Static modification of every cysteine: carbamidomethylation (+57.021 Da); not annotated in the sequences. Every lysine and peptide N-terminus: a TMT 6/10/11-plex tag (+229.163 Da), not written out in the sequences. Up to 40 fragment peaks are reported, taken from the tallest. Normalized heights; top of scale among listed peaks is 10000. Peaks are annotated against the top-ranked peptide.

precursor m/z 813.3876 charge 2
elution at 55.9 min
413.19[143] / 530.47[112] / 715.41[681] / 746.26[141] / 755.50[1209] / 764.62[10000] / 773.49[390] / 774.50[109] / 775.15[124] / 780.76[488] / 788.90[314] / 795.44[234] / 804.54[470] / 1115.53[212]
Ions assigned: 1115.53 y(10)+, 413.19 b(3)-H3PO4+, 764.62 prec-H3PO4++, 804.54 prec-H2O++
Proposed sequence: GGS[Phospho]SASLHNSLMR (50%)
Observed mass: 1624.761 Da

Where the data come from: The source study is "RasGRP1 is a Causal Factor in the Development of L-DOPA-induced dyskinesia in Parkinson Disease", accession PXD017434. The sample was taken from Mus musculus. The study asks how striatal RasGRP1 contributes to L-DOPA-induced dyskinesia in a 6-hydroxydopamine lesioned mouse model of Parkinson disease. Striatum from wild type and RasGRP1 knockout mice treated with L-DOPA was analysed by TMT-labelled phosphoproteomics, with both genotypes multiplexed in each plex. The sample: material: striatum; treatment: L-DOPA; extract: phosphopeptide enrichment (Fe-NTA). The peptides result from digestion with trypsin. Spectra were recorded on Orbitrap Fusion using CID fragmentation. Fragment tolerance: 0.5 m/z.